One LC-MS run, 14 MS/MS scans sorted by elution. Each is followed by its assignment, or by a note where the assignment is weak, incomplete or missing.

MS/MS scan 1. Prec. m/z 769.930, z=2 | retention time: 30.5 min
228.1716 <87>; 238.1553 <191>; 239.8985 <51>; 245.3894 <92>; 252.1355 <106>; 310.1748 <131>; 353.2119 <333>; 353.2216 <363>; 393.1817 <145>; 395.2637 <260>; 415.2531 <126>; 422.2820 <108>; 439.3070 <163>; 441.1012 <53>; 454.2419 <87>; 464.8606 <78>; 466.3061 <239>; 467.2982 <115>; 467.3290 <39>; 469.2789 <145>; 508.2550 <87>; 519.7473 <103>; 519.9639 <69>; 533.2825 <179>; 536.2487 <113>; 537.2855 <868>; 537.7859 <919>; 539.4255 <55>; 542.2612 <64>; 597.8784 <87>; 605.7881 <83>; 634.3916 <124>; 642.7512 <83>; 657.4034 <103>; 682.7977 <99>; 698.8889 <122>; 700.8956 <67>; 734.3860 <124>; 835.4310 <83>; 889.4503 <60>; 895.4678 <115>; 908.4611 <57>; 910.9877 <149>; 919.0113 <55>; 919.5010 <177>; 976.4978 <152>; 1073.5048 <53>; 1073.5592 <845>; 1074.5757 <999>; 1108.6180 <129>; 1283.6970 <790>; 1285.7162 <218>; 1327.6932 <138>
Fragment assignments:
- y9, 976.4978
- y10, 1073.5592
- y10²⁺, 537.2855
- y12, 1283.6970
- y13²⁺, 698.8889
- b4, 353.2216
- b5, 466.3061
- b7, 634.3916
- b3-H2O, 238.1553
- a3, 228.1716
- int. ALPI, 395.2637
- y10²⁺ M+1, 537.7859
Top candidate: AALPIPAATTEAEKR (confidence 90%)

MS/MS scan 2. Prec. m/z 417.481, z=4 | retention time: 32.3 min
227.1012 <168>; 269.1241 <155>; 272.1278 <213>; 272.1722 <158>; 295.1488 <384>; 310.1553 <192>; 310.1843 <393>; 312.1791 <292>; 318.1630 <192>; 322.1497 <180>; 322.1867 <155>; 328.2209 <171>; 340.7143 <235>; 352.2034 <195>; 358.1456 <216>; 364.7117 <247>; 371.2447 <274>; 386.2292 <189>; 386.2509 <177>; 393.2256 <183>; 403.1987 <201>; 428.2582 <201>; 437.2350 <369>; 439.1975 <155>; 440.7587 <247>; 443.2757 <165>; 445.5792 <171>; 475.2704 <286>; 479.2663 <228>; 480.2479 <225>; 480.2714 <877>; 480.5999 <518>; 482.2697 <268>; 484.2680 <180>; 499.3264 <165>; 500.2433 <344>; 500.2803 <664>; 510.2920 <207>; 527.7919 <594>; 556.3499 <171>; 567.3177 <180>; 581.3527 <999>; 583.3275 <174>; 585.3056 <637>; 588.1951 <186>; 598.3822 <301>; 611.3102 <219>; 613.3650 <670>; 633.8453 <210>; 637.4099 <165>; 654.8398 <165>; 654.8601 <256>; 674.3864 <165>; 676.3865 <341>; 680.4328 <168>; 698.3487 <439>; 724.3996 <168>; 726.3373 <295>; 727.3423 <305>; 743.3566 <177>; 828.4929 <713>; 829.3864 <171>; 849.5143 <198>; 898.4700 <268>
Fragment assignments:
- y2, 272.1722
- y5, 598.3822
- y7, 828.4929
- y8²⁺, 479.2663
- y9²⁺, 527.7919
- y9³⁺, 352.2034
- y10²⁺, 585.3056
- y12³⁺, 480.2714
- y5-NH3, 581.3527
- y6-NH3, 680.4328
- y6-NH3²⁺, 340.7143
- y11-NH3²⁺, 654.8398
- b11-H2O²⁺, 611.3102
- int. PEM, 358.1456
- int. LRDP, 482.2697
Top candidate: IDLRDPEMVAVRPR (confidence 99%)

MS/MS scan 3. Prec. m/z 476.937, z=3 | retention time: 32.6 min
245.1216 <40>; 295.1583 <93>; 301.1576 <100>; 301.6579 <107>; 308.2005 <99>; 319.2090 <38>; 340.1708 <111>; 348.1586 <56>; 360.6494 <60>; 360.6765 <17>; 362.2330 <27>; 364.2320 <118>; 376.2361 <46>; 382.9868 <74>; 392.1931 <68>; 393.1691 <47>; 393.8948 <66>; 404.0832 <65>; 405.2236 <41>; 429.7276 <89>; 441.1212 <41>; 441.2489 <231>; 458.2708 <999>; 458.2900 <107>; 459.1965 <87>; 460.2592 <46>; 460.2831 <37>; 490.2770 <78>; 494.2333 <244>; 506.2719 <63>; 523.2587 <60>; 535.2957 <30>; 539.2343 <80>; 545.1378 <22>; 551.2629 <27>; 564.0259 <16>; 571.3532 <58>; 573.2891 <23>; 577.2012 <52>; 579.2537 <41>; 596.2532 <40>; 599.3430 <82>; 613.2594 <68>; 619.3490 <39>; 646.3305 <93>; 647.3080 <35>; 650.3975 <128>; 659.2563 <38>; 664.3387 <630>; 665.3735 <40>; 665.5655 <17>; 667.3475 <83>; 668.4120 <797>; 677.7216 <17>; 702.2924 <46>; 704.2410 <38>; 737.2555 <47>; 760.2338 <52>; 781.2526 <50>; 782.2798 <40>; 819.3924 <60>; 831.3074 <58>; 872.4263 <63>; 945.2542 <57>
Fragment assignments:
- y4, 458.2708
- y5, 571.3532
- y6, 668.4120
- b3, 364.2320
- b6, 664.3387
- b8²⁺, 429.7276
- y2-NH3, 245.1216
- y4-NH3, 441.2489
- y6-H2O, 650.3975
- b4-H2O, 460.2592
- b5-H2O²⁺, 295.1583
- b6-H2O, 646.3305
- b6-NH3, 647.3080
- int. HLNE, 494.2333
Top candidate: LHLNEGPPLPVSR (confidence 90%)

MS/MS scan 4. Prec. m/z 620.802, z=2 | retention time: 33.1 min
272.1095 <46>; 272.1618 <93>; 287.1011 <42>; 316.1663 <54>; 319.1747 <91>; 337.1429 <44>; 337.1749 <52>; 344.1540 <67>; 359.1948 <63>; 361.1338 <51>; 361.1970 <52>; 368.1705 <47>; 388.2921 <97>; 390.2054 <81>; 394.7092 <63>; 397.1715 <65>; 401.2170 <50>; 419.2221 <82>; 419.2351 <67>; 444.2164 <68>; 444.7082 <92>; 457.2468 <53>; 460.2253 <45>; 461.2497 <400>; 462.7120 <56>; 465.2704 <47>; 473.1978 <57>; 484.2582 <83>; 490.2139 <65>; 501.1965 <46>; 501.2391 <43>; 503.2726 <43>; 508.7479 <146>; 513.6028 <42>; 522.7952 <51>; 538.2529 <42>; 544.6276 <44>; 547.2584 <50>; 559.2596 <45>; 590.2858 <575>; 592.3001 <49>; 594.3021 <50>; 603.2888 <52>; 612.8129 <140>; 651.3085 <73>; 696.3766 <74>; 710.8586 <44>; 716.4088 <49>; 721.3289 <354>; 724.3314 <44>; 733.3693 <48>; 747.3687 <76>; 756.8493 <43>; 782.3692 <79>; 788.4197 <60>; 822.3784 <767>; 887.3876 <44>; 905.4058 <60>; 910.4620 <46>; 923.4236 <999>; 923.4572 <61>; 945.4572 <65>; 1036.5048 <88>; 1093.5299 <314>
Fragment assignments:
- y3, 319.1747
- y4, 390.2054
- y5, 461.2497
- y6, 590.2858
- y7, 721.3289
- y8, 822.3784
- y9, 923.4236
- y10, 1036.5048
- y11, 1093.5299
- y11²⁺, 547.2584
- b4, 419.2351
- b6, 651.3085
- y5-NH3, 444.2164
- y9-H2O, 905.4058
- b4-H2O, 401.2170
- int. GIT, 272.1618
Top candidate: FGITTMEAASGR (confidence 65%); alternatively FGLTTMEAASGR (confidence 35%)

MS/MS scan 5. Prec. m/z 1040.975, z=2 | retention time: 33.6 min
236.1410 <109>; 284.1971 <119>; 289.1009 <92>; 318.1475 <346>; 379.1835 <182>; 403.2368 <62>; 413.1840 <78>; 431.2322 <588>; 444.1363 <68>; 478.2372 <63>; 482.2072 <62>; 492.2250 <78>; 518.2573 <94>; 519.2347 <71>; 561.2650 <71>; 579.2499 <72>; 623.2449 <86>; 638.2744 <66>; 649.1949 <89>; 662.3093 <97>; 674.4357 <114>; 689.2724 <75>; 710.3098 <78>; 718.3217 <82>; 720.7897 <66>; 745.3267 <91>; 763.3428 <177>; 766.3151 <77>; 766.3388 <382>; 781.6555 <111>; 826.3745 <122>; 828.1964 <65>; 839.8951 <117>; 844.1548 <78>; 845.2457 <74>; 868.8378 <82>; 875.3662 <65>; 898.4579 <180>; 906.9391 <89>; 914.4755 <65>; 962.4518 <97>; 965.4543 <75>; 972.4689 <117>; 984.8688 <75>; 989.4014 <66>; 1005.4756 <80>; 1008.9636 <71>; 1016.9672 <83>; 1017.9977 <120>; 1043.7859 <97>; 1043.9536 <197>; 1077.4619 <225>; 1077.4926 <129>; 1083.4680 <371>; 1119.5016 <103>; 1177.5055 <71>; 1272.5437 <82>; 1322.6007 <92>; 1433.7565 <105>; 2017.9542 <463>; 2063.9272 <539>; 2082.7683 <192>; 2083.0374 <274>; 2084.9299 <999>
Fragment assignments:
- y4, 478.2372
- y5, 638.2744
- y7, 766.3388
- y9, 962.4518
- y10, 1077.4926
- b3, 318.1475
- b4, 431.2322
- b5, 518.2573
- b11, 1119.5016
- y9-CH4SO, 898.4579
- a4, 403.2368
Top candidate: M[Oxidation]AVISNDGSIDPVGAC[Carbamidomethyl]VGM[Oxidation]R (confidence 90%)

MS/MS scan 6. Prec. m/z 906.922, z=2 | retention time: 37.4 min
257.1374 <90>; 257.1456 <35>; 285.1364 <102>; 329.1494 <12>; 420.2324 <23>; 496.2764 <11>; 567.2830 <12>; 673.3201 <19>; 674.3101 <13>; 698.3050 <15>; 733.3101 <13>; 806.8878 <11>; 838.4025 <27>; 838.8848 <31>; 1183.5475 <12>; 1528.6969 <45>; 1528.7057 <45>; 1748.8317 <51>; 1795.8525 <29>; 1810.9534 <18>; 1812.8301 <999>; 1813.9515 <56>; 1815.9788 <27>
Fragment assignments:
- y4, 420.2324
- y6, 698.3050
- y14, 1528.7057
- y15²⁺, 838.4025
- b2, 285.1364
- a2, 257.1374
- parent, 1812.8301
Top candidate: HFPTGEVM[Oxidation]SIYDAAMK (confidence 85%)

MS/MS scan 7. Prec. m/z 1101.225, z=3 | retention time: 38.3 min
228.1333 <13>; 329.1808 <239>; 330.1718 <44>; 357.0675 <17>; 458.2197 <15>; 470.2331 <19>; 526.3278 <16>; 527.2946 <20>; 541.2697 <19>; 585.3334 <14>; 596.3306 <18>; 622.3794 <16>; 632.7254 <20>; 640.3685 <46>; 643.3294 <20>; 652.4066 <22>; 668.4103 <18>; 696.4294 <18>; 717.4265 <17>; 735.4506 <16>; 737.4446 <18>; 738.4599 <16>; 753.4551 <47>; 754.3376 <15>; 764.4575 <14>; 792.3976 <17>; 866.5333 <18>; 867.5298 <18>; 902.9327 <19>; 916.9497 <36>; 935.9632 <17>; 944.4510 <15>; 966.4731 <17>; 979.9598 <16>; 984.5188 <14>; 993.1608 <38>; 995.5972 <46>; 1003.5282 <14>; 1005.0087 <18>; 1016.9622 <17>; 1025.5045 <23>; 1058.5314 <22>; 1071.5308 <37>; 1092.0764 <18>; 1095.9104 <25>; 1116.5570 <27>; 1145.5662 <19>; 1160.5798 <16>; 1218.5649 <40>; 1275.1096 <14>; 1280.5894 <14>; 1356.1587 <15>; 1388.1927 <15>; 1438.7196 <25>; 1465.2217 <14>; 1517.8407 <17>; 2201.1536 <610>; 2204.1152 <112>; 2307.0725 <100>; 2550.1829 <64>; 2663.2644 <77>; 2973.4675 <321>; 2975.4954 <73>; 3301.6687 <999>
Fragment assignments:
- y4, 470.2331
- y5, 541.2697
- y10, 984.5188
- y11, 1071.5308
- y21²⁺, 935.9632
- y25, 2307.0725
- y26²⁺, 1218.5649
- y27²⁺, 1275.1096
- y29²⁺, 1388.1927
- y30²⁺, 1438.7196
- y31, 2973.4675
- y32³⁺, 1025.5045
- y33³⁺, 1058.5314
- b3, 228.1333
- b4, 329.1808
- b7, 640.3685
- b8, 753.4551
- b9, 866.5333
- b8-H2O, 735.4506
- b9 M+1, 867.5298
Top candidate: GAVTPTLLLEPHMANTGGGDVGAASASALTAHEGK (confidence 90%)

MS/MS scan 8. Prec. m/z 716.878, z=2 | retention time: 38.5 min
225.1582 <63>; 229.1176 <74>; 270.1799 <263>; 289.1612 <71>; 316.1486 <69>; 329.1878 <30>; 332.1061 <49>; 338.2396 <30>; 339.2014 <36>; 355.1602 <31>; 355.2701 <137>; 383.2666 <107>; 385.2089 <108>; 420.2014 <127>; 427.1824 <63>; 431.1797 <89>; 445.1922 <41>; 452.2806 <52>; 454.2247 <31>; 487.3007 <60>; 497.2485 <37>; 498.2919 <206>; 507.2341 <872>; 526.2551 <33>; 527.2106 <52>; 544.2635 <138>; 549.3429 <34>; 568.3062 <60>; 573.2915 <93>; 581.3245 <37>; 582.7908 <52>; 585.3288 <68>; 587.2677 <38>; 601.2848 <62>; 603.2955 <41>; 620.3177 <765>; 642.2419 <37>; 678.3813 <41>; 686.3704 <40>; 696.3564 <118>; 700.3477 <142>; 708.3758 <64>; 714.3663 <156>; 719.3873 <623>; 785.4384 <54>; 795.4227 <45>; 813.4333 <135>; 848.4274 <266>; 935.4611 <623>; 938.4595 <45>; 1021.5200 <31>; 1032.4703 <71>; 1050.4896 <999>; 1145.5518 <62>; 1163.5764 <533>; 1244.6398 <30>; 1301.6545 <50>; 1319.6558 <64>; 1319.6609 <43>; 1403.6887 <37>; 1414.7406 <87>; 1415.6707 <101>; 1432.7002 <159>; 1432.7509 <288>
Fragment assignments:
- y2, 289.1612
- y3, 420.2014
- y4, 507.2341
- y5, 620.3177
- y6, 719.3873
- y7, 848.4274
- y8, 935.4611
- y9, 1050.4896
- y10, 1163.5764
- y12, 1319.6609
- b3, 270.1799
- b4, 383.2666
- b5, 498.2919
- b6, 585.3288
- b7, 714.3663
- b8, 813.4333
- y5-NH3, 603.2955
- y9-H2O, 1032.4703
- y10-H2O, 1145.5518
- y11-H2O, 1244.6398
- y12-H2O, 1301.6545
- b7-H2O, 696.3564
- b8-H2O, 795.4227
- a4, 355.2701
- a7, 686.3704
- a8, 785.4384
- parent, 1432.7509
- int. LD, 229.1176
- int. LDS, 316.1486
- int. DSE, 332.1061
- int. GVLD, 385.2089
- int. DSEV, 431.1797
- int. LDSE, 445.1922
Top candidate: LGVLDSEVISMNR (confidence 99%)

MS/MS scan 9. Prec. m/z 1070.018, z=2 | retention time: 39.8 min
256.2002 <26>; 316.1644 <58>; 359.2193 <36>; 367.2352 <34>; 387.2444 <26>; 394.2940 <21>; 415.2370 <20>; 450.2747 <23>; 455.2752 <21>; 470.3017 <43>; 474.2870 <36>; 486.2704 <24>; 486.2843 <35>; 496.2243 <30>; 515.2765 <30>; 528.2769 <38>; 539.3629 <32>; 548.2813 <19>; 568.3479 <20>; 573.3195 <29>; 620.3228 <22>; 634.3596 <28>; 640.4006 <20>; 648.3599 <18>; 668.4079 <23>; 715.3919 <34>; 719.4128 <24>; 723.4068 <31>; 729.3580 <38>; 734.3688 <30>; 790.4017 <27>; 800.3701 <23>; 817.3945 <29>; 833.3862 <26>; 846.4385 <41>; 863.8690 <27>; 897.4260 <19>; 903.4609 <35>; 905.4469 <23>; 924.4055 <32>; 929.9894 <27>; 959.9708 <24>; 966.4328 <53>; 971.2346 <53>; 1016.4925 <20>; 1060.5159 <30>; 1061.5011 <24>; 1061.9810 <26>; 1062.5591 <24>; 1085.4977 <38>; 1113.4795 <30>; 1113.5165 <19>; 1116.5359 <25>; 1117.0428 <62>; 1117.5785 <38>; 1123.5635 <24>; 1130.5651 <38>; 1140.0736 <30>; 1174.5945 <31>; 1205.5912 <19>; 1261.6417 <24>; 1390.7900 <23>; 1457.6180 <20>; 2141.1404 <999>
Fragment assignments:
- y9, 966.4328
- y10, 1113.5165
- b3, 316.1644
- b4, 415.2370
- b5, 486.2704
- b7, 729.3580
- y18-H2O²⁺, 959.9708
- a4, 387.2444
- parent-NH3²⁺, 1061.5011
Top candidate: MALVAQDSPLFSGSAM[Oxidation]DNIR (confidence 90%)

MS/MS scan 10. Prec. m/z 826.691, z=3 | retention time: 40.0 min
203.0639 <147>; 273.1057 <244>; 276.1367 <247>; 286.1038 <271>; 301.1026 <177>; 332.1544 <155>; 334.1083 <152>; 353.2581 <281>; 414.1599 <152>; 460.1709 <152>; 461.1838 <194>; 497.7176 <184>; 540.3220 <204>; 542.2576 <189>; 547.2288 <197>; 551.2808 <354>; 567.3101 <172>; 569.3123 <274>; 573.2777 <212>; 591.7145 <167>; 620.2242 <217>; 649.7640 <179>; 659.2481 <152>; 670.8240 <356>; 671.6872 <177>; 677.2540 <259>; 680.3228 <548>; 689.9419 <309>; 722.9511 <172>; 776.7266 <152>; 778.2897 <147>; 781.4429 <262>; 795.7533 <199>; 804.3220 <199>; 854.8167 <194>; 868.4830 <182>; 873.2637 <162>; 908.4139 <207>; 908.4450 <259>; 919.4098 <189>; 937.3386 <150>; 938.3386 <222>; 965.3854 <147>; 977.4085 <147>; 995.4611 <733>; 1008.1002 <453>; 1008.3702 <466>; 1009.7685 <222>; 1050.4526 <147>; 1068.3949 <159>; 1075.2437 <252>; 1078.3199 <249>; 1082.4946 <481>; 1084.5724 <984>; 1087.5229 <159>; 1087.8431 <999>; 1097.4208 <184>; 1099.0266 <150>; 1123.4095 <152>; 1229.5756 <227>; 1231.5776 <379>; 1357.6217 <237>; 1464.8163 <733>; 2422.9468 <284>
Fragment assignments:
- y4, 551.2808
- y5, 680.3228
- y7, 908.4450
- y8, 995.4611
- y9, 1082.4946
- y10, 1229.5756
- y11, 1357.6217
- b5, 460.1709
- b9, 937.3386
- b10, 1008.3702
- y5-NH3²⁺, 332.1544
- a2, 203.0639
Top candidate: DDTAGC[Carbamidomethyl]TSEALQFSSEVEEFQK (confidence 90%)

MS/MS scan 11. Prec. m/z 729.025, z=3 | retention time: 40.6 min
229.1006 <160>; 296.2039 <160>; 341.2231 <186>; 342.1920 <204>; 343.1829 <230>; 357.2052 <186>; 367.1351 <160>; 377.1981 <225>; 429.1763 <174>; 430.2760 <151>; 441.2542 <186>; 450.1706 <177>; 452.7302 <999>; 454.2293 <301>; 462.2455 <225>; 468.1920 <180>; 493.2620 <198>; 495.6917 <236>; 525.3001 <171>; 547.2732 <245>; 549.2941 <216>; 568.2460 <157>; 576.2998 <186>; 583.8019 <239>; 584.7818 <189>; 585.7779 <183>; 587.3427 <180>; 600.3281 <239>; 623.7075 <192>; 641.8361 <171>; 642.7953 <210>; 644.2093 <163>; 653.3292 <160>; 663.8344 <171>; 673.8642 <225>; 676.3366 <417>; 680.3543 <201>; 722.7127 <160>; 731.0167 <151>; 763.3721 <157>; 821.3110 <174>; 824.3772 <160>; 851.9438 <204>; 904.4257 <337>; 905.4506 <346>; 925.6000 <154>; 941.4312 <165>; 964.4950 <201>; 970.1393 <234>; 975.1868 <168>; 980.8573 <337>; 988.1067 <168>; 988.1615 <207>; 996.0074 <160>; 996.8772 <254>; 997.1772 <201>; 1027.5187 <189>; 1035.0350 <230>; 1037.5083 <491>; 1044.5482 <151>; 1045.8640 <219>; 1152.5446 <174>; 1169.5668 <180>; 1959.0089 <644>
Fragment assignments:
- y3, 377.1981
- y6, 676.3366
- y8, 904.4257
- y8²⁺, 452.7302
- y19²⁺, 1027.5187
- b2, 229.1006
- b4, 441.2542
- b11²⁺, 584.7818
Top candidate: MPIVM[Oxidation]ITGHGDIPMAVEAMR (confidence 90%)

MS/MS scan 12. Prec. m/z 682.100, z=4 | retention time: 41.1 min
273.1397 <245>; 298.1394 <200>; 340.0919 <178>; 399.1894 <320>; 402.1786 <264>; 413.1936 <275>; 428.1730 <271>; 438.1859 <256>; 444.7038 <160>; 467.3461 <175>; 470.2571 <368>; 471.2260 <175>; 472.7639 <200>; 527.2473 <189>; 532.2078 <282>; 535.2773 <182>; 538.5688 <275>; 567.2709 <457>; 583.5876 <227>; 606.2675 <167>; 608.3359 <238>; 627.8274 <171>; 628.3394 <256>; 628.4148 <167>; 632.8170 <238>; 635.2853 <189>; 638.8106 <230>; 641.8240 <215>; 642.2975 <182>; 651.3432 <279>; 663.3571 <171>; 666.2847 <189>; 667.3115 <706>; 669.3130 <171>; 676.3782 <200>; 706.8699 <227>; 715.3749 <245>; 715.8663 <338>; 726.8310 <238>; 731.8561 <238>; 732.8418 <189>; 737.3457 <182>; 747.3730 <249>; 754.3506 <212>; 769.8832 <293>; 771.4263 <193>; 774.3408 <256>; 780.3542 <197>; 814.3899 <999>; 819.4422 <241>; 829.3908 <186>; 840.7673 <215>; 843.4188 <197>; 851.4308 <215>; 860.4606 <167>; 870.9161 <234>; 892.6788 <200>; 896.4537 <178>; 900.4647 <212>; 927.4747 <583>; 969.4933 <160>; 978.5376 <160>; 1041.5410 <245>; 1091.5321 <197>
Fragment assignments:
- y5, 667.3115
- y6, 814.3899
- y7, 927.4747
- b7, 771.4263
- b9²⁺, 470.2571
- b12²⁺, 641.8240
- b14²⁺, 769.8832
- b15²⁺, 843.4188
- y6-NH3²⁺, 399.1894
- b8-NH3, 851.4308
- b12-H2O²⁺, 632.8170
- int. PAE, 298.1394
- int. HYT, 402.1786
Top candidate: LKHYTGAPAEDVQQFILFTNYNR (confidence 90%)

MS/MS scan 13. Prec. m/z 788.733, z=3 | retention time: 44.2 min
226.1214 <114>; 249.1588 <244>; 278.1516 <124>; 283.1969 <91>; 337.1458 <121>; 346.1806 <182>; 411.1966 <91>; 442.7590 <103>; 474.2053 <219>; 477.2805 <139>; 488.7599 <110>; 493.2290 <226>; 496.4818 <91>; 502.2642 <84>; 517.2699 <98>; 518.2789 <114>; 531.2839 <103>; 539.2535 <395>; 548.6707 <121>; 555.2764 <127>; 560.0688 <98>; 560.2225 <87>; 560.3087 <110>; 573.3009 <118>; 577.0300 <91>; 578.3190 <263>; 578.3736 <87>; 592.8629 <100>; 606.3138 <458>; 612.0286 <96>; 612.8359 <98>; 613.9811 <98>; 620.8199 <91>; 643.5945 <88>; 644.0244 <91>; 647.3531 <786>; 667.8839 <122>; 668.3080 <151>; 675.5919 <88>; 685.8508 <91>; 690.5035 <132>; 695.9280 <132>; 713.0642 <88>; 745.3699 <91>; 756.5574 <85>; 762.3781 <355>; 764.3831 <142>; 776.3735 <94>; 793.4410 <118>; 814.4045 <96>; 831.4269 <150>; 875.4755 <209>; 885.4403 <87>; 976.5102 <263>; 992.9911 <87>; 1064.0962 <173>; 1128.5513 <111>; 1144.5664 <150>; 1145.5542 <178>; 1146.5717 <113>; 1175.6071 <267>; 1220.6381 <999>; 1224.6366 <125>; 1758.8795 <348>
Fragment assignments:
- y3²⁺, 226.1214
- y5, 647.3531
- y6, 762.3781
- y7, 875.4755
- y8, 976.5102
- y8²⁺, 488.7599
- y10, 1220.6381
- y15, 1758.8795
- b5, 606.3138
- b7, 831.4269
- b10, 1144.5664
- b3-H2O, 346.1806
- b7-NH3, 814.4045
- b8-NH3, 885.4403
- a2, 249.1588
- a5, 578.3190
- int. PQAN, 411.1966
- int. YSIE, 493.2290
Top candidate: LYSIEPQANQPFTIDPVEFR (confidence 90%)

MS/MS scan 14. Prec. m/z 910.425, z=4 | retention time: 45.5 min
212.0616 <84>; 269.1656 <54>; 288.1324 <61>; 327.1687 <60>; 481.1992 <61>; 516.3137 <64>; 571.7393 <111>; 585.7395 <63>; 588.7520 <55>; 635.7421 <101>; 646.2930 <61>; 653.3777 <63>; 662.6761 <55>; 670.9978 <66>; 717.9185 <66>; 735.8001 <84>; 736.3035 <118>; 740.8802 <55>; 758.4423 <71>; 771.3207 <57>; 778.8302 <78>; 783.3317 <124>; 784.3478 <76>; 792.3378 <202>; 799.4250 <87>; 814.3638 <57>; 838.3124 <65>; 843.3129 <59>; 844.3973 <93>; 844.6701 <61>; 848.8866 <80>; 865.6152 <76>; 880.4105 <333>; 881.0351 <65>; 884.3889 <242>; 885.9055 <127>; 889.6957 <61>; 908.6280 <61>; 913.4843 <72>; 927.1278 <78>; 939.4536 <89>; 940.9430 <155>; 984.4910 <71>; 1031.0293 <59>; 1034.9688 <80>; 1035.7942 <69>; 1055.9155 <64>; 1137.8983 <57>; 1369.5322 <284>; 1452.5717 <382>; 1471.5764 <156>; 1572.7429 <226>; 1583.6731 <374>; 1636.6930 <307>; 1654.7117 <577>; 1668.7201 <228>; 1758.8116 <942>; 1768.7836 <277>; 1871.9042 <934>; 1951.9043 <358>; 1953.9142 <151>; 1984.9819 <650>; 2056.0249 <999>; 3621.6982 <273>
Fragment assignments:
- y4, 516.3137
- y6, 758.4423
- y13, 1572.7429
- y14²⁺, 844.3973
- y15, 1758.8116
- y16, 1871.9042
- y17, 1984.9819
- y18, 2056.0249
- b4, 481.1992
- b12, 1369.5322
- b13²⁺, 735.8001
- b14, 1583.6731
- b14²⁺, 792.3378
- b15, 1654.7117
- b16²⁺, 884.3889
- b17²⁺, 940.9430
- b18, 1951.9043
- y17-NH3²⁺, 984.4910
- b13-H2O, 1452.5717
- b14-H2O²⁺, 783.3317
- b15-H2O, 1636.6930
- b13²⁺ M+1, 736.3035
Top candidate: VDEHTEAEEEAETLALLADPSHMQM[Oxidation]SELELVR (confidence 45%); alternatively VDEHTEAEEEAETLALLADPSHM[Oxidation]QMSELELVR (confidence 40%)

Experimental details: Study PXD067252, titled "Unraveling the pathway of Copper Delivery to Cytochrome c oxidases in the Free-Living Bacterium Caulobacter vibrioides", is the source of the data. The biological source of the sample is Caulobacter vibrioides NA1000. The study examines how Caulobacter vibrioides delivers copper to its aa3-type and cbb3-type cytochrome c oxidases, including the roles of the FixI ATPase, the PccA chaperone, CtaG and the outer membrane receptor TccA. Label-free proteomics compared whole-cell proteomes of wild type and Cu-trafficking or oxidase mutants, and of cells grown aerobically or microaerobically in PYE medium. The sample: strain: NA1000; material: whole cells. enzyme=trypsin. The mass spectrometer was timsTOF Pro.